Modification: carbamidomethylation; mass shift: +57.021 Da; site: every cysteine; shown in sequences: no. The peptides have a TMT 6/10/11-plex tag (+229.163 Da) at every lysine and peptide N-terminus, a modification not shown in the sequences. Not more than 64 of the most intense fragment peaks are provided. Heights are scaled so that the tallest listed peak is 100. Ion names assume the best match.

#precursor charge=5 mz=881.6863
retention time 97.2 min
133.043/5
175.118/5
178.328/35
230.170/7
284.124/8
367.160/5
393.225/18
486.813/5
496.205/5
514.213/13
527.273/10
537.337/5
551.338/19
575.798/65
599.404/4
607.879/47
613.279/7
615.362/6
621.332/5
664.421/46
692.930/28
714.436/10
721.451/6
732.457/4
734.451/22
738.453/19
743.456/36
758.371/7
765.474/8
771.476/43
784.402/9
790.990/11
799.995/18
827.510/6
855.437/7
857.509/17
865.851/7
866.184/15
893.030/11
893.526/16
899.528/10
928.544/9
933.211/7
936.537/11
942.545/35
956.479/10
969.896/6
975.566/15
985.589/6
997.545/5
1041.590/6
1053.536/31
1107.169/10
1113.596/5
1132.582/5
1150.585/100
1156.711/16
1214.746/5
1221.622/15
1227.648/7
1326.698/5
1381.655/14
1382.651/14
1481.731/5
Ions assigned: {"133.043": "imm C(cam)", "175.118": "y1", "230.170": "whole tag", "284.124": "int. PAD", "393.225": "y3", "486.813": "b5^2", "514.213": "int. PADTE", "527.273": "y9^2", "551.338": "b6^2", "575.798": "y10^2", "599.404": "int. AAKV", "607.879": "b7^2", "613.279": "int. PADTEV", "615.362": "int. N(deam)AAK", "621.332": "y5", "664.421": "b8^2", "692.930": "b9^2", "734.451": "b10-H2O^2", "738.453": "b15^3", "743.456": "b10^2", "771.476": "b16^3", "784.402": "y6", "790.990": "b11-H2O^2", "799.995": "b11^2", "827.510": "b18^3", "855.437": "y7", "857.509": "b12^2", "865.851": "b19^3", "866.184": "b19^3 iso1", "893.030": "b13^2", "893.526": "b13^2 iso1", "899.528": "b20^3", "928.544": "b14^2", "942.545": "b21^3", "956.479": "y8", "975.566": "b22^3", "1053.536": "y9", "1107.169": "b15^2", "1132.582": "y10-H2O", "1150.585": "y10", "1156.711": "b16^2", "1214.746": "b7", "1221.622": "y11", "1381.655": "y12", "1382.651": "y12 iso1"}
Call: KQSLGELIGTLN(deam)AAKVPADTEVVCAPPTAYIDFAR, 99%
Modified residues: deamidation on N12 | Mass error: -1.5 ppm | Matched intensity: 85% | Taxon: Homo sapiens | Precursor neutral mass: 4403.395 Da | Stretches of unproven order: K1-G5, P17-A18, I31-D32, F33-A34

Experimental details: Taxon: Homo sapiens. The sample: material: cultured cells. Proteins were proteolysed with trypsin. Fragmentation was carried out by HCD, with Orbitrap Fusion Lumos as the instrument.